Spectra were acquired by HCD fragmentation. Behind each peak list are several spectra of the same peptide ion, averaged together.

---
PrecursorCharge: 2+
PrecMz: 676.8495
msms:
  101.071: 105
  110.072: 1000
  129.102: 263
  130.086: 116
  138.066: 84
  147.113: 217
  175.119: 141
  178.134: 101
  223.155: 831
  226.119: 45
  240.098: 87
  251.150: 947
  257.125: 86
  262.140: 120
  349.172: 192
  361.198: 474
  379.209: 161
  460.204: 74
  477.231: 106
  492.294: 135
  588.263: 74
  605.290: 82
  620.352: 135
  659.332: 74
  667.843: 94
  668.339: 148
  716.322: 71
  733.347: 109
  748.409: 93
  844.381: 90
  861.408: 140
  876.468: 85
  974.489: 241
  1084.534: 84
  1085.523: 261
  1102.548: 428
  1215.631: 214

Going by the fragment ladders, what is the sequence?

The precursor sits at m/z 676.8495 with charge 2+, so the neutral mass is 1351.684 Da.

y ladder as read from the C-terminus, with water plus a proton (19.018) as the base:
y1 147.113: +128.095 = K
y2 262.140: +115.027 = D
y3 349.172: +87.032 = S
y4 477.231: +128.059 = Q
y5 605.290: +128.059 = Q
y6 733.347: +128.057 = Q
y7 861.408: +128.061 = Q
y8 974.489: +113.081 = L/I
y9 1102.548: +128.059 = Q
y10 1215.631: +113.083 = L/I
Subtract the last y ion from the whole peptide (MH+): 137.06 = H

b series, N-terminal end first, starting from the mass of a proton (1.007):
b2 251.150: +250.143 = maybe H + L/I; order not shown
b3 379.209: +128.059 = Q
b4 492.294: +113.085 = L/I
b5 620.352: +128.058 = Q
b6 748.409: +128.057 = Q
b7 876.468: +128.059 = Q

The spectrum is assigned to HLQLQQQQSDK, calculated mass 1351.684 Da. The mass differences alone cannot distinguish L from I.

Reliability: 0.99
Marked peaks: {"110.072": "immonium H", "251.150": "b2+", "223.155": "a2+", "361.198": "b3-H2O+", "1102.548": "y9+", "129.102": "y1-H2O+", "1085.523": "y9-NH3+", "974.489": "y8+", "147.113": "y1+", "1215.631": "y10+", "349.172": "y3+", "379.209": "b3+", "668.339": "precursor-NH3++", "861.408": "y7+", "620.352": "b5+", "492.294": "b4+", "262.140": "y2+", "130.086": "y1-NH3+", "733.347": "y6+", "477.231": "y4+", "101.071": "immonium Q", "667.843": "precursor-H2O++", "748.409": "b6+", "844.381": "y7-NH3+", "257.125": "internal-QQ", "876.468": "b7+", "1084.534": "y9-H2O+", "605.290": "y5+", "588.263": "y5-NH3+", "460.204": "y4-NH3+", "716.322": "y6-NH3+"}